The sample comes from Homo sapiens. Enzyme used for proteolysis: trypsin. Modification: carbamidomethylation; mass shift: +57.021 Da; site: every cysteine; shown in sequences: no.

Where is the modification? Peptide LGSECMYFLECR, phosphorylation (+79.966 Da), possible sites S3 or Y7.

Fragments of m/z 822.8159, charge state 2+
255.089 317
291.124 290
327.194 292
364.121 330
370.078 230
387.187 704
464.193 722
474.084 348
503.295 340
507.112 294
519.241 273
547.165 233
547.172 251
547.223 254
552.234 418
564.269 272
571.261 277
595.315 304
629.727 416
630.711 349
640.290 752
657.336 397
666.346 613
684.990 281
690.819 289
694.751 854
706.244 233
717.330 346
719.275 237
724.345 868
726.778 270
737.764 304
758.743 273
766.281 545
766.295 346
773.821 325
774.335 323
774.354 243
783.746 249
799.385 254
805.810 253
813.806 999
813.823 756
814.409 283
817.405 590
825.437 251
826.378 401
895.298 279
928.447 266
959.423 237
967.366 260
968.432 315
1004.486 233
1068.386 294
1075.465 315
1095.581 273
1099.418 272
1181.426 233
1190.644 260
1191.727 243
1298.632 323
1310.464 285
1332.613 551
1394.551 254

Site: Y7. Peptide: LGSECMY(+79.97)FLECR. Evidence: b4 at 387.187, y8++ at 629.727 and y6 at 967.366. Fits Y7. Does not fit S3.

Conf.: almost certain, 99%
Labelled peaks: 813.806 = parent-H2O++, 724.345 = y5, 464.193 = y3, 387.187 = b4, 766.281 = y11++, 629.727 = y8++, 773.821 = parent-H3PO4++, 737.764 = y10++, 1310.464 = b10, 967.366 = y6, 547.223 = b5, 1181.426 = b9